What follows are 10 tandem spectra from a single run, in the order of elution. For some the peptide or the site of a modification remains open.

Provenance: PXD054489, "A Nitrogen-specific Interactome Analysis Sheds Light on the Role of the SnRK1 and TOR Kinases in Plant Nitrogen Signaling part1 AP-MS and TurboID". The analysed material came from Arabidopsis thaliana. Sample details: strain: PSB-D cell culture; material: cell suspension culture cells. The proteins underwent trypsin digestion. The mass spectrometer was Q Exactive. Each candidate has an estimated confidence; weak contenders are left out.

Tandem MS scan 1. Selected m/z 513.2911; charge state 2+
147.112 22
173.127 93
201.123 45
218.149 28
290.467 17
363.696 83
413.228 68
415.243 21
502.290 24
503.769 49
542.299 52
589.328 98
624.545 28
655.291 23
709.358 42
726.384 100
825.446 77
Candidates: {"TVVHSGQVAK": "very high"}
PTMs: none; Cleavage: one end was not made by the enzyme
Peak assignments:
147.112 22 y1
173.127 93 a2
201.123 45 b2
218.149 28 y2
290.467 17 unassigned
363.696 83 y7^2
413.228 68 y8^2
415.243 21 unassigned
502.290 24 y5
503.769 49 unassigned
542.299 52 unassigned
589.328 98 y6
624.545 28 unassigned
655.291 23 unassigned
709.358 42 b7
726.384 100 y7
825.446 77 y8

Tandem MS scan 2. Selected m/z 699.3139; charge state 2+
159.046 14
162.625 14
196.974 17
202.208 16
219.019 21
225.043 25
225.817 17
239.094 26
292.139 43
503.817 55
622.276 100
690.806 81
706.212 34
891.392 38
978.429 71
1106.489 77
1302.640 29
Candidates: {"PGHQSAESPSMNR": "high"}
PTMs: none
Peak assignments:
159.046 14 unassigned
162.625 14 unassigned
196.974 17 unassigned
202.208 16 unassigned
219.019 21 unassigned
225.043 25 unassigned
225.817 17 unassigned
239.094 26 unassigned
292.139 43 b3
503.817 55 unassigned
622.276 100 y11^2
690.806 81 prec-17^2
706.212 34 unassigned
891.392 38 b9
978.429 71 b10
1106.489 77 y10
1302.640 29 unassigned

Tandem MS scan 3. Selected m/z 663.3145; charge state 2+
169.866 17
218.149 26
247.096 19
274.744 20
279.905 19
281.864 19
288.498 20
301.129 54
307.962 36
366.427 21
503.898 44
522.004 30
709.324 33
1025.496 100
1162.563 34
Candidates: {"YHAEGHGLQDAK": "moderate"}
Peak assignments:
169.866 17 unassigned
218.149 26 y2
247.096 19 unassigned
274.744 20 unassigned
279.905 19 unassigned
281.864 19 unassigned
288.498 20 unassigned
301.129 54 b2
307.962 36 unassigned
366.427 21 unassigned
503.898 44 unassigned
522.004 30 unassigned
709.324 33 unassigned
1025.496 100 y10
1162.563 34 y11

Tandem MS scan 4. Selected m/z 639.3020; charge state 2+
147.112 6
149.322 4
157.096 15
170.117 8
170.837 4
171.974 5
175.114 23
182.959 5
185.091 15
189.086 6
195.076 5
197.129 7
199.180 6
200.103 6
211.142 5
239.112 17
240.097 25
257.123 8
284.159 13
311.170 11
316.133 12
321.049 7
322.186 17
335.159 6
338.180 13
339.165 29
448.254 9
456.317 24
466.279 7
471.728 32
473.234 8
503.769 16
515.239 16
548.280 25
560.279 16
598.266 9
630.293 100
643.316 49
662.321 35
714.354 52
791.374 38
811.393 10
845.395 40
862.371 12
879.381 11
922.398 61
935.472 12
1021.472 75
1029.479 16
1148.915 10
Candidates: {"QQVMENPEFR": "very high"}
PTMs: none; Cleavage: one end was not made by the enzyme
Peak assignments:
147.112 6 unassigned
149.322 4 unassigned
157.096 15 unassigned
170.117 8 unassigned
170.837 4 unassigned
171.974 5 unassigned
175.114 23 unassigned
182.959 5 unassigned
185.091 15 unassigned
189.086 6 unassigned
195.076 5 unassigned
197.129 7 unassigned
199.180 6 unassigned
200.103 6 unassigned
211.142 5 unassigned
239.112 17 b2-18
240.097 25 b2-17
257.123 8 b2
284.159 13 unassigned
311.170 11 unassigned
316.133 12 unassigned
321.049 7 unassigned
322.186 17 y2
335.159 6 unassigned
338.180 13 b3-18
339.165 29 b3-17
448.254 9 unassigned
456.317 24 unassigned
466.279 7 unassigned
471.728 32 unassigned
473.234 8 unassigned
503.769 16 unassigned
515.239 16 unassigned
548.280 25 y4
560.279 16 unassigned
598.266 9 b5-18
630.293 100 prec-18^2
643.316 49 unassigned
662.321 35 y5
714.354 52 unassigned
791.374 38 y6
811.393 10 unassigned
845.395 40 unassigned
862.371 12 unassigned
879.381 11 unassigned
922.398 61 y7
935.472 12 unassigned
1021.472 75 y8
1029.479 16 unassigned
1148.915 10 unassigned

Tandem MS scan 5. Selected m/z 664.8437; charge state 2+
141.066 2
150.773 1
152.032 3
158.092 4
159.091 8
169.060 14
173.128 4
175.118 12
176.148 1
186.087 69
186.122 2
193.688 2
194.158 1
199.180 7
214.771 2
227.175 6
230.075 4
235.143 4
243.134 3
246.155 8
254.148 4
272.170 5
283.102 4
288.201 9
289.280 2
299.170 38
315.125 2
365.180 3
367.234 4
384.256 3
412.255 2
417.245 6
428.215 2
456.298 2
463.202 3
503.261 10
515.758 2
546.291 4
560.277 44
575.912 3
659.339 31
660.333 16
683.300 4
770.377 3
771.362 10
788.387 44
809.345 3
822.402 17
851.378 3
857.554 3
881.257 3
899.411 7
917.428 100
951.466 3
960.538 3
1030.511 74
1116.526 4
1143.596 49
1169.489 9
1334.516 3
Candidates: {"GQLLEQNEELR": "very high"}
PTMs: none; Cleavage: one end was not made by the enzyme
Peak assignments:
141.066 2 unassigned
150.773 1 unassigned
152.032 3 unassigned
158.092 4 a2
159.091 8 unassigned
169.060 14 b2-17
173.128 4 unassigned
175.118 12 y1
176.148 1 unassigned
186.087 69 b2
186.122 2 unassigned
193.688 2 unassigned
194.158 1 unassigned
199.180 7 internal-LL-28
214.771 2 unassigned
227.175 6 internal-LL
230.075 4 unassigned
235.143 4 unassigned
243.134 3 internal-LE
246.155 8 unassigned
254.148 4 unassigned
272.170 5 unassigned
283.102 4 unassigned
288.201 9 y2
289.280 2 unassigned
299.170 38 b3
315.125 2 unassigned
365.180 3 unassigned
367.234 4 unassigned
384.256 3 unassigned
412.255 2 b4
417.245 6 y3
428.215 2 unassigned
456.298 2 unassigned
463.202 3 unassigned
503.261 10 unassigned
515.758 2 y8^2
546.291 4 y4
560.277 44 unassigned
575.912 3 unassigned
659.339 31 unassigned
660.333 16 y5
683.300 4 unassigned
770.377 3 y6-18
771.362 10 y6-17
788.387 44 y6
809.345 3 unassigned
822.402 17 unassigned
851.378 3 unassigned
857.554 3 unassigned
881.257 3 unassigned
899.411 7 y7-18
917.428 100 y7
951.466 3 unassigned
960.538 3 unassigned
1030.511 74 y8
1116.526 4 unassigned
1143.596 49 y9
1169.489 9 unassigned
1334.516 3 unassigned

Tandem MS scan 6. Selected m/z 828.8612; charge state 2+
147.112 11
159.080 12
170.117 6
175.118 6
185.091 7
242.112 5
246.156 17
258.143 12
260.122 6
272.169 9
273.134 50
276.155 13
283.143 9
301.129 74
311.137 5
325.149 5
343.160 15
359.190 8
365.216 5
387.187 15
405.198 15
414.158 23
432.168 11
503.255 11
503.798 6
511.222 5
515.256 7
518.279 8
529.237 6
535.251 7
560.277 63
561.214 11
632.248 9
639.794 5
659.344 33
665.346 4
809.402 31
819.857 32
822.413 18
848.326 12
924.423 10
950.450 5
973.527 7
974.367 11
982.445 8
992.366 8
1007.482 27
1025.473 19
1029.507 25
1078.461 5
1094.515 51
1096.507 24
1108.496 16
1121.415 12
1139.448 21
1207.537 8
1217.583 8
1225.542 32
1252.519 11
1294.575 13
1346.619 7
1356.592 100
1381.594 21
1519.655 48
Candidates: {"HYMEATDGSFIEEK": "very high"}
PTMs: none; Cleavage: one end was not made by the enzyme
Peak assignments:
147.112 11 y1
159.080 12 unassigned
170.117 6 unassigned
175.118 6 unassigned
185.091 7 unassigned
242.112 5 unassigned
246.156 17 unassigned
258.143 12 y2-18
260.122 6 unassigned
272.169 9 unassigned
273.134 50 a2
276.155 13 y2
283.143 9 unassigned
301.129 74 b2
311.137 5 unassigned
325.149 5 unassigned
343.160 15 unassigned
359.190 8 unassigned
365.216 5 unassigned
387.187 15 y3-18
405.198 15 y3
414.158 23 b3-18
432.168 11 b3
503.255 11 unassigned
503.798 6 unassigned
511.222 5 unassigned
515.256 7 unassigned
518.279 8 y4
529.237 6 unassigned
535.251 7 unassigned
560.277 63 unassigned
561.214 11 b4
632.248 9 b5
639.794 5 unassigned
659.344 33 unassigned
665.346 4 y5
809.402 31 y7
819.857 32 prec-18^2
822.413 18 unassigned
848.326 12 b7
924.423 10 y8
950.450 5 unassigned
973.527 7 unassigned
974.367 11 b9-18
982.445 8 unassigned
992.366 8 b9
1007.482 27 y9-18
1025.473 19 y9
1029.507 25 unassigned
1078.461 5 unassigned
1094.515 51 unassigned
1096.507 24 y10
1108.496 16 unassigned
1121.415 12 b10-18
1139.448 21 b10
1207.537 8 y11-18
1217.583 8 unassigned
1225.542 32 y11
1252.519 11 b11
1294.575 13 unassigned
1346.619 7 unassigned
1356.592 100 y12
1381.594 21 unassigned
1519.655 48 y13

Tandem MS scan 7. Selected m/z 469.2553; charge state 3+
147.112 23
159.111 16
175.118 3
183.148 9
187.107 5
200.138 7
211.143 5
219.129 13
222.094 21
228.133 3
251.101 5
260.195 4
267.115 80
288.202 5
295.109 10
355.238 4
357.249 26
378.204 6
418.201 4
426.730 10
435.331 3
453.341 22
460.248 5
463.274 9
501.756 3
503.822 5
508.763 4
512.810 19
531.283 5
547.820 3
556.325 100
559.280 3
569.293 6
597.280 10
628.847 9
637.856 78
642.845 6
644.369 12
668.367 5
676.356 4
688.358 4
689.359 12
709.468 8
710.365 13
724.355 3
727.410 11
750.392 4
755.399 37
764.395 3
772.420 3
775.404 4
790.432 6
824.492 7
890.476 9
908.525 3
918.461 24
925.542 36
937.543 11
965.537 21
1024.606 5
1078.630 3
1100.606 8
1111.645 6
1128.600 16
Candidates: {"MYSVTDRPVPIK": "very high"}
PTMs: none; Cleavage: one end was not made by the enzyme
Peak assignments:
147.112 23 y1
159.111 16 internal-SV-28
175.118 3 unassigned
183.148 9 internal-PI-28
187.107 5 internal-SV
200.138 7 unassigned
211.143 5 internal-PI
219.129 13 unassigned
222.094 21 unassigned
228.133 3 unassigned
251.101 5 internal-YS
260.195 4 y2
267.115 80 a2
288.202 5 unassigned
295.109 10 b2
355.238 4 y6^2
357.249 26 y3
378.204 6 unassigned
418.201 4 unassigned
426.730 10 unassigned
435.331 3 unassigned
453.341 22 unassigned
460.248 5 unassigned
463.274 9 y8^2
501.756 3 unassigned
503.822 5 unassigned
508.763 4 unassigned
512.810 19 y9^2
531.283 5 unassigned
547.820 3 unassigned
556.325 100 y10^2
559.280 3 unassigned
569.293 6 unassigned
597.280 10 unassigned
628.847 9 y11-18^2
637.856 78 y11^2
642.845 6 unassigned
644.369 12 unassigned
668.367 5 unassigned
676.356 4 unassigned
688.358 4 unassigned
689.359 12 unassigned
709.468 8 y6
710.365 13 unassigned
724.355 3 unassigned
727.410 11 unassigned
750.392 4 unassigned
755.399 37 unassigned
764.395 3 unassigned
772.420 3 unassigned
775.404 4 unassigned
790.432 6 unassigned
824.492 7 y7
890.476 9 unassigned
908.525 3 y8-17
918.461 24 unassigned
925.542 36 y8
937.543 11 unassigned
965.537 21 unassigned
1024.606 5 y9
1078.630 3 unassigned
1100.606 8 unassigned
1111.645 6 y10
1128.600 16 unassigned

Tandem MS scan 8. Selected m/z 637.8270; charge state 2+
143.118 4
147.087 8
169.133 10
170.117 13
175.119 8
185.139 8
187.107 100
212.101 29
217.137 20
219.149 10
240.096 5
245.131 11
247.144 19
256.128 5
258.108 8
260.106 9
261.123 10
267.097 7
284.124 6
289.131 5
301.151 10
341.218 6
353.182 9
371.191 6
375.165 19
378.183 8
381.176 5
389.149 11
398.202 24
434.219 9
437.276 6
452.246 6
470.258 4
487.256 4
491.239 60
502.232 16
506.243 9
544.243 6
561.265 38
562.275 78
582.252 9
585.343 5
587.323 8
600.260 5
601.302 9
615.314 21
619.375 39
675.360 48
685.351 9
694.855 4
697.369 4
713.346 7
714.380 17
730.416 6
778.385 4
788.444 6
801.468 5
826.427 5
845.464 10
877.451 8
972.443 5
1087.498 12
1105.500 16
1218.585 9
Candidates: {"LMEQLVYPNPA": "very high"}
PTMs: none; Cleavage: one end was not made by the enzyme
Peak assignments:
143.118 4 unassigned
147.087 8 unassigned
169.133 10 unassigned
170.117 13 unassigned
175.119 8 unassigned
185.139 8 unassigned
187.107 100 y2
212.101 29 unassigned
217.137 20 a2
219.149 10 unassigned
240.096 5 unassigned
245.131 11 b2
247.144 19 unassigned
256.128 5 unassigned
258.108 8 unassigned
260.106 9 unassigned
261.123 10 unassigned
267.097 7 unassigned
284.124 6 y3-17
289.131 5 unassigned
301.151 10 y3
341.218 6 internal-QLV
353.182 9 internal-EQL-18
371.191 6 internal-EQL
375.165 19 internal-YPN
378.183 8 unassigned
381.176 5 y4-17
389.149 11 internal-MEQ
398.202 24 y4
434.219 9 unassigned
437.276 6 unassigned
452.246 6 unassigned
470.258 4 internal-EQLV
487.256 4 unassigned
491.239 60 unassigned
502.232 16 b4
506.243 9 unassigned
544.243 6 y5-17
561.265 38 y5
562.275 78 unassigned
582.252 9 unassigned
585.343 5 unassigned
587.323 8 a5
600.260 5 unassigned
601.302 9 unassigned
615.314 21 b5
619.375 39 unassigned
675.360 48 unassigned
685.351 9 unassigned
694.855 4 unassigned
697.369 4 unassigned
713.346 7 unassigned
714.380 17 b6
730.416 6 unassigned
778.385 4 unassigned
788.444 6 unassigned
801.468 5 unassigned
826.427 5 unassigned
845.464 10 unassigned
877.451 8 b7
972.443 5 unassigned
1087.498 12 unassigned
1105.500 16 unassigned
1218.585 9 unassigned

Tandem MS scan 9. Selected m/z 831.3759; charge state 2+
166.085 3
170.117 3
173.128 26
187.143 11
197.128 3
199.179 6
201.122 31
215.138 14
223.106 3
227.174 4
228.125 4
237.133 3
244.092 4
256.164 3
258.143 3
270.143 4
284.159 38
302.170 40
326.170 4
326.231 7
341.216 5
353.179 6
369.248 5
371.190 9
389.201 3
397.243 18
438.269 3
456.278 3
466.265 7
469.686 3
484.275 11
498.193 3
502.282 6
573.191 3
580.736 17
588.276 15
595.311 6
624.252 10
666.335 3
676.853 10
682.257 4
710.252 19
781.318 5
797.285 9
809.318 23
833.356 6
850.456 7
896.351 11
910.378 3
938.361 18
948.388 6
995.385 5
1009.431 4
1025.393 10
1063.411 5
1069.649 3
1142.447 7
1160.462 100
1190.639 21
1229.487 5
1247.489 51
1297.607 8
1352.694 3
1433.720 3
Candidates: {"SLTLSPDDNMHVEGF": "very high"}
PTMs: none; Cleavage: one end was not made by the enzyme
Peak assignments:
166.085 3 y1
170.117 3 unassigned
173.128 26 a2
187.143 11 internal-LT-28
197.128 3 internal-LT-18
199.179 6 unassigned
201.122 31 b2
215.138 14 internal-LT
223.106 3 y2
227.174 4 unassigned
228.125 4 unassigned
237.133 3 internal-HV
244.092 4 unassigned
256.164 3 unassigned
258.143 3 unassigned
270.143 4 unassigned
284.159 38 b3-18
302.170 40 b3
326.170 4 unassigned
326.231 7 unassigned
341.216 5 unassigned
353.179 6 unassigned
369.248 5 unassigned
371.190 9 unassigned
389.201 3 unassigned
397.243 18 b4-18
438.269 3 unassigned
456.278 3 unassigned
466.265 7 unassigned
469.686 3 unassigned
484.275 11 b5-18
498.193 3 unassigned
502.282 6 b5
573.191 3 internal-PDDNM
580.736 17 y10^2
588.276 15 y5
595.311 6 unassigned
624.252 10 y11^2
666.335 3 unassigned
676.853 10 unassigned
682.257 4 unassigned
710.252 19 internal-PDDNMH
781.318 5 unassigned
797.285 9 unassigned
809.318 23 unassigned
833.356 6 y7
850.456 7 unassigned
896.351 11 unassigned
910.378 3 unassigned
938.361 18 unassigned
948.388 6 y8
995.385 5 unassigned
1009.431 4 unassigned
1025.393 10 unassigned
1063.411 5 y9
1069.649 3 unassigned
1142.447 7 y10-18
1160.462 100 y10
1190.639 21 unassigned
1229.487 5 y11-18
1247.489 51 y11
1297.607 8 unassigned
1352.694 3 unassigned
1433.720 3 unassigned

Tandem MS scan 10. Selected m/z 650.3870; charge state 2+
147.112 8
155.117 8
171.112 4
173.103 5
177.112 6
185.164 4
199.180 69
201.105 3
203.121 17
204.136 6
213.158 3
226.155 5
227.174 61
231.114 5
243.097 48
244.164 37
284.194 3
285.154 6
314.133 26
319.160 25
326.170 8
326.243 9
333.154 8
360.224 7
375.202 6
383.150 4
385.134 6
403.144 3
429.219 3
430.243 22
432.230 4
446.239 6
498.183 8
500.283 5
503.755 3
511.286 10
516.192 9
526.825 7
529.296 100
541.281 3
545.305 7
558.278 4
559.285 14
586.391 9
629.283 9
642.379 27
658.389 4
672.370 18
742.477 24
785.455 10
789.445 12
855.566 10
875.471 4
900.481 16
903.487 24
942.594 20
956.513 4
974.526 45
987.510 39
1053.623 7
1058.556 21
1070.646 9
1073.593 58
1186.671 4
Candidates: {"IIVANFLPLN[Deamidated]GK": "very high"}
PTMs: deamidation on N10
Peak assignments:
147.112 8 y1
155.117 8 unassigned
171.112 4 internal-VA
173.103 5 unassigned
177.112 6 unassigned
185.164 4 internal-IV-28
199.180 69 a2
201.105 3 unassigned
203.121 17 unassigned
204.136 6 y2
213.158 3 internal-IV
226.155 5 unassigned
227.174 61 b2
231.114 5 unassigned
243.097 48 unassigned
244.164 37 unassigned
284.194 3 internal-IVA
285.154 6 internal-VAN
314.133 26 unassigned
319.160 25 y3
326.170 8 internal-PLN[Deamidated]
326.243 9 b3
333.154 8 internal-ANF
360.224 7 unassigned
375.202 6 internal-NFL
383.150 4 unassigned
385.134 6 unassigned
403.144 3 unassigned
429.219 3 unassigned
430.243 22 unassigned
432.230 4 unassigned
446.239 6 internal-ANFL
498.183 8 unassigned
500.283 5 unassigned
503.755 3 unassigned
511.286 10 unassigned
516.192 9 unassigned
526.825 7 unassigned
529.296 100 y5
541.281 3 unassigned
545.305 7 unassigned
558.278 4 unassigned
559.285 14 unassigned
586.391 9 unassigned
629.283 9 unassigned
642.379 27 y6
658.389 4 b6
672.370 18 unassigned
742.477 24 unassigned
785.455 10 unassigned
789.445 12 y7
855.566 10 unassigned
875.471 4 unassigned
900.481 16 unassigned
903.487 24 y8
942.594 20 unassigned
956.513 4 unassigned
974.526 45 y9
987.510 39 unassigned
1053.623 7 unassigned
1058.556 21 unassigned
1070.646 9 unassigned
1073.593 58 y10
1186.671 4 y11